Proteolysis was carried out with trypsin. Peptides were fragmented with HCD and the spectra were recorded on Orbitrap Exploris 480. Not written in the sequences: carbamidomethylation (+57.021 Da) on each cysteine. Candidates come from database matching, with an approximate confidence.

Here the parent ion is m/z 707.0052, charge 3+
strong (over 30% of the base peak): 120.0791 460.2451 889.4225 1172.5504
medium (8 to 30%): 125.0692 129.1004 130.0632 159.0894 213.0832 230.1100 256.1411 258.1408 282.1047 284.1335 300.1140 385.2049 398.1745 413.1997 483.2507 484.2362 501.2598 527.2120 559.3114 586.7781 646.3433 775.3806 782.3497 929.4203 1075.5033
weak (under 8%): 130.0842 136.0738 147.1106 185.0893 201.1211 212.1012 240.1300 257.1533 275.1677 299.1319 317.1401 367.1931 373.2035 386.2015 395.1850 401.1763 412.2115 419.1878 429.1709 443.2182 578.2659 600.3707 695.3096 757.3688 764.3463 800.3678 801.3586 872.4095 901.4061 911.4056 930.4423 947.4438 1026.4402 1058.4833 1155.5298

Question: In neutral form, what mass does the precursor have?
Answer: 2117.994 Da, i.e. (m/z − 1.00728) × 3.

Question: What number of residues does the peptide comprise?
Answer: The peptide is 19 residues long.

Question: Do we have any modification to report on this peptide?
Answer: No, none.

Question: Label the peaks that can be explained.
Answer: 147.1106: y1, 275.1677: y2, 460.2451: y4, 559.3114: y5, 646.3433: y6, 775.3806: y7, 889.4225: y8, 1075.5033: y9, 1172.5504: y10, 586.7781: y10^2+, 230.1100: b2, 317.1401: b3, 501.2598: b5, 800.3678: b8, 129.1004: y1-18, 130.0842: y1-17, 258.1408: y2-17, 386.2015: y3-17, 443.2182: y4-17, 757.3688: y7-18, 1058.4833: y9-17, 1155.5298: y10-17, 578.2659: y10-17^2+, 695.3096: y12-17^2+, 801.3586: y14-17^2+, 212.1012: b2-18, 213.0832: b2-17, 299.1319: b3-18, 300.1140: b3-17, 412.2115: b4-18, 413.1997: b4-17, 483.2507: b5-18, 484.2362: b5-17, 782.3497: b8-18, 929.4203: b9-18, 201.1211: int(SL), 256.1411: int(PW-28), 284.1335: int(PW), 373.2035: int(TSLA), 398.1745: int(PWN), 120.0791: immonium F, 159.0894: immonium W

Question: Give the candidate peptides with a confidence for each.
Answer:
1. QTSLAPDSFPWNESVGQQK, very strong, 99%

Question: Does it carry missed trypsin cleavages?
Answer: No.